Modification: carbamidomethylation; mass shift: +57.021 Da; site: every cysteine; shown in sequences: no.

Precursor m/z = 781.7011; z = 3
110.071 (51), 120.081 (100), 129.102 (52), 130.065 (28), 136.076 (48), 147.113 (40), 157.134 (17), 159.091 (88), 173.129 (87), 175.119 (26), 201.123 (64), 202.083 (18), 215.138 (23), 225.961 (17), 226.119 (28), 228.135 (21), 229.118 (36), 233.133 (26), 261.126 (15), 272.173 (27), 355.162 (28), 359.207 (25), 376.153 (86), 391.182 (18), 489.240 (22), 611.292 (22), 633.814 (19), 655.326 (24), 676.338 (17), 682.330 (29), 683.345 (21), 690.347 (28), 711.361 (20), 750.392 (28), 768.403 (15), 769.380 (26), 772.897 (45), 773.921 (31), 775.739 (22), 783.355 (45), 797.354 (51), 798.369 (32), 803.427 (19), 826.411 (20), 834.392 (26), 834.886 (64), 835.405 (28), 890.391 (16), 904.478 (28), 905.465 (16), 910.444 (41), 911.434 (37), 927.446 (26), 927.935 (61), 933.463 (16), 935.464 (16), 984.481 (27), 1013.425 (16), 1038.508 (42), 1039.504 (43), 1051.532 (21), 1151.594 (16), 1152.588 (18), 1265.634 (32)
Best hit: DLM(+15.99)LWMDGVN(+0.98)LQIDAHDSPR
ID confidence: 0.70
Runners-up: DLM(+15.99)LWMDGVNLQIDAHDSPR isolated at M+1, 0.15
The extra dalton could be deamidation or an isotope peak.
Precursor neutral mass: 2342.081 Da
Annotation, assuming the first: 110.071 is immonium H | 159.091 is immonium W | 175.119 is y1+ | 201.123 is a2+ | 229.118 is b2+ | 233.133 is int LM(+15.99)-CO | 261.126 is int LM(+15.99) | 272.173 is y2+ | 359.207 is y3+ | 376.153 is b3+ | 489.240 is b4+ | 611.292 is y5+ | 633.814 is y11++ | 682.330 is y6+ | 683.345 is y12++ | 769.380 is y14++ | 797.354 is y7+ | 834.886 is y15++ | 910.444 is y8+ | 927.935 is y16++ | 984.481 is y17++ | 1038.508 is y9+ | 1039.504 is y9+ M+1 | 1151.594 is y10+ | 1152.588 is y10+ M+1

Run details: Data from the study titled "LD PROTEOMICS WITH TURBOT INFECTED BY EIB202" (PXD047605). Sample: Scophthalmus maximus. The proteins were cleaved with trypsin. MS instrument: Q Exactive HF | fragmentation: HCD.